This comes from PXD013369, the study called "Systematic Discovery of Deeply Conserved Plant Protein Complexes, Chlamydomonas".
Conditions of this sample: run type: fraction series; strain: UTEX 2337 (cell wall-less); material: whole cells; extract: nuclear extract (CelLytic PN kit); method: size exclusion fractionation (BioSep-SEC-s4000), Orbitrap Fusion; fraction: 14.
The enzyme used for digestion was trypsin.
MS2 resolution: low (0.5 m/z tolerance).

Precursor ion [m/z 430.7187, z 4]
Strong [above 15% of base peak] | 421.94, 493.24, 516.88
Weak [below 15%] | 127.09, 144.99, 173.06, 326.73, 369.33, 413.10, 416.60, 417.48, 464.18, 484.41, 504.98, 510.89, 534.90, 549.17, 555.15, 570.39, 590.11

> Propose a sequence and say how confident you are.
GDASHLATTEFDVTKK 99%

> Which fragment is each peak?
mz,ion
516.88,y14 3+
493.24,y13 3+
510.89,y14-H2O 3+
534.90,y9 2+
173.06,b2
464.18,y12 3+
555.15,y15 3+
484.41,y8 2+

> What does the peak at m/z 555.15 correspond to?
The peak at m/z 555.15 is the ion y15 3+, which here means the last 15 residues (DASHLATTEFDVTKK), charge 3+.

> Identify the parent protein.
Uncharacterized protein (CHLRE_10g417700v5, A8ID84), residues 289 to 304; the same sequence is also encoded elsewhere (other genes: 1).